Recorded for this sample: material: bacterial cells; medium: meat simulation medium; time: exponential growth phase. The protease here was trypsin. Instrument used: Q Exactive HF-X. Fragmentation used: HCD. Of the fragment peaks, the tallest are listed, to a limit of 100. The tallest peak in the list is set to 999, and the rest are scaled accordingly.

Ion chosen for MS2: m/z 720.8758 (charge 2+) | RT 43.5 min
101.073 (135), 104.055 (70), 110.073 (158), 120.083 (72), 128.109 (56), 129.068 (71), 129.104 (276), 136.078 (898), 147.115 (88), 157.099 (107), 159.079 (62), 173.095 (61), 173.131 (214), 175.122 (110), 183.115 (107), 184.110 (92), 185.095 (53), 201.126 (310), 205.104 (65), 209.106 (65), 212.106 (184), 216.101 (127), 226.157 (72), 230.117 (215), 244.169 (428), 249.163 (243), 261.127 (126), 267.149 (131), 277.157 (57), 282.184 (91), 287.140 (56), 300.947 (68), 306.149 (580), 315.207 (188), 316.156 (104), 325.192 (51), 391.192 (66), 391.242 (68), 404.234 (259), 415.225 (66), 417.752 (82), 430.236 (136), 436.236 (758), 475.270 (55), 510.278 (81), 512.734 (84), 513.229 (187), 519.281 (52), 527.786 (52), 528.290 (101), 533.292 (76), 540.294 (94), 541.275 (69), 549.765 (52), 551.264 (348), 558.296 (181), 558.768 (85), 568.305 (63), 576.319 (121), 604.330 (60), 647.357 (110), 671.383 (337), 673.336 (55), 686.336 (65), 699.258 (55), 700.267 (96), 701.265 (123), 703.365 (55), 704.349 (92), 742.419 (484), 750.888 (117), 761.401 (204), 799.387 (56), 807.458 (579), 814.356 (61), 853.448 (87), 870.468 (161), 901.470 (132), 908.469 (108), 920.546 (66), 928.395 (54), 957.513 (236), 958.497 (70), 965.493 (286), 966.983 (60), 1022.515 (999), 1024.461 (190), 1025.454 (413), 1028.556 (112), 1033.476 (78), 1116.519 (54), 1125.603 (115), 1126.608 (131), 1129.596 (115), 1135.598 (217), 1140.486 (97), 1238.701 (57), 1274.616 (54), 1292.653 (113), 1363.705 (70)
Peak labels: 175.12 -> y(1), 475.27 -> y(4), 576.32 -> y(5), 647.36 -> y(6), 761.40 -> y(7), 908.47 -> y(8), 965.49 -> y(9), 1022.52 -> y(10), 1135.60 -> y(11), 568.31 -> y(11)++, 306.15 -> b(3), 287.14 -> NAT internal, 120.08 -> immonium F, 136.08 -> immonium Y
Call: AAYIGGFNATSNVR
Confidence in the match: 99%
Not ruled out: nothing close
Elemental formula: C63H97N19O20
Explained intensity: 25%
Bond coverage: 9 of 13
Neutral mass: 1439.737 Da
Probably mixed in: AGTMTTVHAYTASQALQDAPK [z=3] - 129.07 -> b(2), 147.12 -> y(1), 230.12 -> b(3), 244.17 -> y(2), 315.21 -> y(3), 430.24 -> y(4), 558.30 -> y(5), 671.38 -> y(6), 742.42 -> y(7), 799.39 -> b(8), 957.51 -> y(9), 1028.56 -> y(10), 1129.60 -> y(11), 1363.71 -> y(13)